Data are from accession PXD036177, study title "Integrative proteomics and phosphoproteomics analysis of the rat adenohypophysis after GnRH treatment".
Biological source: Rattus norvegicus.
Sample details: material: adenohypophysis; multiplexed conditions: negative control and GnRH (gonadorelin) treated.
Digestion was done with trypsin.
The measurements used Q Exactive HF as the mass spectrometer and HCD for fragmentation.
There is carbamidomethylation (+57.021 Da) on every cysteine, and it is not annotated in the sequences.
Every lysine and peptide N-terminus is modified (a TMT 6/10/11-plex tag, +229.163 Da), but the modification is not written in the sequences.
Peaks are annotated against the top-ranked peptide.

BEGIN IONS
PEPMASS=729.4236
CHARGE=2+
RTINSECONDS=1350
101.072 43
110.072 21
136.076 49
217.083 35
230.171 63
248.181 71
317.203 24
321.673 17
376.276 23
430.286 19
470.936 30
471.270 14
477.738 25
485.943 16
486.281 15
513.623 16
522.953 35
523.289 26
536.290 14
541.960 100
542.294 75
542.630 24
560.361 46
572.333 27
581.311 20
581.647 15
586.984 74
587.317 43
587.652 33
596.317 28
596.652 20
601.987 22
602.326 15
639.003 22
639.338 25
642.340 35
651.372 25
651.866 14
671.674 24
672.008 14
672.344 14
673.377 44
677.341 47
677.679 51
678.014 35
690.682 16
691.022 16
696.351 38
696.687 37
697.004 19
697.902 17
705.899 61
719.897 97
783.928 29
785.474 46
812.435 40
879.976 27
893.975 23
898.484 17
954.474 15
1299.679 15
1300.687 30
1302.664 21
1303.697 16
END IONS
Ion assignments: 101.07 [immonium Q] | 230.17 [cleaved tag] | 317.20 [b1] | 376.28 [y1] | 430.29 [b2] | 560.36 [y3] | 673.38 [b4] | 785.47 [y5] | 898.48 [b6]
Possible peptides:
1. SLNEPQPSK | 90%
PTMs: only the fixed ones | Bond coverage: 5 of 8 | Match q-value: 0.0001 | Residues the ladder does not order: N3-E4, P5-Q6, P7-S8